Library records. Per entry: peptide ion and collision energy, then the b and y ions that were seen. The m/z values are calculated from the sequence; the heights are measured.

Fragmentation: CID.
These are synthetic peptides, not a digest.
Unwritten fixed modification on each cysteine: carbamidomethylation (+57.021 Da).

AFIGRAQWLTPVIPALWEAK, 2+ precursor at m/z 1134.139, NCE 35
332.197	1	b3
347.193	6	y3
389.218	5	b4
533.272	62	y4
545.319	21	b5
562.329	6	y10(2+)
616.357	13	b6
621.343	14	b11(2+)
646.356	41	y5
669.395	5	y12(2+)
670.877	31	b12(2+)
717.393	13	y6
727.419	22	b13(2+)
744.415	43	b7
762.435	13	y13(2+)
775.946	12	b14(2+)
811.464	21	b15(2+)
814.446	549	y7
826.464	7	y14(2+)
868.006	14	b16(2+)
927.530	117	y8
930.494	67	b8
940.033	21	y16(2+)
961.046	24	b17(2+)
968.544	49	y17(2+)
1025.086	63	y18(2+)
1025.567	63	b18(2+)
1026.598	44	y9
1043.578	231	b9
1061.086	56	b19(2+)
1098.620	44	y19(2+)
1123.651	254	y10
1144.626	260	b10
1224.699	124	y11
1241.679	10	b11
1337.783	47	y12
1340.747	192	b12
1453.831	999	b13
1523.862	42	y13
1550.884	10	b14
1621.921	84	b15
1651.921	17	y14
1722.958	21	y15
1735.005	122	b16
1879.059	3	y16
1921.085	70	b17
1936.080	6	y17

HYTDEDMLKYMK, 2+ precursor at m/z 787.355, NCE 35
278.153	57	y2
301.130	557	b2
381.140	5	b6(2+)
402.177	28	b3
407.222	4	y6(2+)
441.217	264	y3
503.203	10	b8(2+)
517.204	162	b4
529.256	11	y8(2+)
567.250	24	b9(2+)
569.312	124	y4
586.770	29	y9(2+)
637.294	26	y10(2+)
646.247	89	b5
648.782	168	b10(2+)
682.396	62	y5
714.302	263	b11(2+)
718.825	500	y11(2+)
761.274	341	b6
813.436	272	y6
892.314	124	b7
928.463	122	y7
1005.398	354	b8
1057.506	296	y8
1133.493	262	b9
1172.533	206	y9
1273.580	999	y10
1296.557	63	b10
1427.597	108	b11
1436.644	223	y11

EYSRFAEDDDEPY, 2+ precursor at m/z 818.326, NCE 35
279.134	468	y2
293.113	4	b2
380.145	3	b3
408.177	13	y3
442.201	1	b7(2+)
499.714	1	b8(2+)
523.203	8	y4
536.246	25	b4
557.228	2	b9(2+)
614.741	17	b10(2+)
638.230	20	y5
672.273	3	y11(2+)
679.263	29	b11(2+)
683.315	30	b5
727.789	84	b12(2+)
753.257	80	y6
754.352	133	b6
882.300	66	y7
883.394	165	b7
953.337	24	y8
998.421	62	b8
1100.406	22	y9
1113.448	46	b9
1228.475	86	b10
1256.507	6	y10
1343.539	26	y11
1357.518	999	b11
1454.571	1	b12

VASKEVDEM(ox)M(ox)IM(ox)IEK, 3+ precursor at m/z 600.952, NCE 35
171.113	8	b2
195.123	1	y3(2+)
258.145	23	b3
276.155	41	y2
325.183	5	y5(2+)
365.193	7	b7(2+)
386.240	7	b4
389.239	67	y3
398.701	19	y6(2+)
429.714	11	b8(2+)
472.219	130	y7(2+)
503.232	60	b9(2+)
515.282	28	b5
536.275	179	y4
576.749	66	b10(2+)
594.253	90	y9(2+)
614.351	72	b6
633.291	47	b11(2+)
643.787	13	y10(2+)
649.359	93	y5
706.809	90	b12(2+)
708.309	25	y11(2+)
729.378	72	b7
763.351	79	b13(2+)
772.356	38	y12(2+)
796.394	116	y6
815.872	999	y13(2+)
827.872	170	b14(2+)
851.391	282	y14(2+)
858.420	57	b8
943.430	19	y7
1005.456	16	b9
1072.472	11	y8
1152.491	6	b10
1187.499	5	y9
1265.575	2	b11
1286.568	1	y10
1415.610	1	y11
1543.705	1	y12

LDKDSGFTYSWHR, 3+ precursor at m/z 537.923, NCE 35
175.119	109	y1
179.110	12	b3(2+)
229.118	90	b2
249.632	62	y3(2+)
293.148	67	y4(2+)
308.650	30	b6(2+)
312.178	261	y2
357.213	140	b3
374.680	383	y5(2+)
382.185	11	b7(2+)
425.204	360	y6(2+)
432.709	164	b8(2+)
472.240	340	b4
498.257	489	y3
514.240	218	b9(2+)
527.249	102	y8(2+)
559.272	15	b5
570.765	193	y9(2+)
585.289	787	y4
616.294	52	b6
628.278	550	y10(2+)
692.326	999	y11(2+)
719.325	338	b12(2+)
748.353	370	y5
749.839	492	y12(2+)
763.362	161	b7
849.400	99	y6
864.410	267	b8
996.469	11	y7
1027.473	95	b9
1114.505	17	b10
1300.584	4	b11

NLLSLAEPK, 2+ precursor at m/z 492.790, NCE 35
147.113	2	y1
222.626	1	y4(2+)
228.134	297	b2
244.166	111	y2
279.168	1	y5(2+)
322.684	1	y6(2+)
341.218	306	b3
373.208	147	y3
379.226	12	y7(2+)
428.250	56	b4
435.768	27	y8(2+)
444.245	126	y4
541.334	25	b5
557.329	88	y5
612.372	107	b6
644.361	600	y6
741.414	71	b7
757.445	999	y7
838.467	3	b8
870.529	3	y8

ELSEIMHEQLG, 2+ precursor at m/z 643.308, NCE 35
189.123	45	y2
243.134	45	b2
292.145	2	y5(2+)
317.182	9	y3
330.166	31	b3
414.208	14	y7(2+)
446.225	21	y4
459.209	64	b4
478.729	92	y8(2+)
485.221	106	b8(2+)
522.245	104	y9(2+)
549.250	251	b9(2+)
572.293	81	b5
583.283	214	y5
605.792	999	b10(2+)
703.333	32	b6
714.324	280	y6
827.408	416	y7
840.392	45	b7
956.451	43	y8
969.435	44	b8
1043.483	189	y9
1097.493	306	b9
1156.567	2	y10
1210.577	2	b10

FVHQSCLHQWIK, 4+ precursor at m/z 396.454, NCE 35
147.113	32	y1
192.605	29	b3(2+)
237.803	4	y5(3+)
247.144	20	b2
256.634	16	b4(2+)
260.197	10	y2
275.497	1	y6(3+)
287.671	25	y4(2+)
300.150	11	b5(2+)
328.841	8	y7(3+)
337.161	47	b8(3+)
356.200	28	y5(2+)
357.852	11	y8(3+)
379.847	31	b9(3+)
380.166	31	b6(2+)
384.203	103	b3
412.742	45	y6(2+)
441.873	30	b10(3+)
446.224	583	y10(3+)
446.276	583	y3
479.247	999	y11(3+)
479.568	999	b11(3+)
492.758	62	y7(2+)
505.237	35	b8(2+)
512.262	6	b4
536.274	82	y8(2+)
569.267	20	b9(2+)
574.335	53	y4
599.294	2	b5
662.306	41	b10(2+)
668.833	6	y10(2+)
711.394	8	y5
718.848	1	b11(2+)
759.324	2	b6
824.478	1	y6
872.408	6	b7
1009.467	1	b8
1071.540	1	y8
1137.526	1	b9

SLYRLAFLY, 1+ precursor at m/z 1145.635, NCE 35
364.187	19	b3
442.234	11	y3
513.271	8	y4
520.288	365	b4
626.355	14	y5
633.372	88	b5
704.409	138	b6
782.456	110	y6
851.477	451	b7
945.519	118	y7
964.561	999	b8
1058.603	24	y8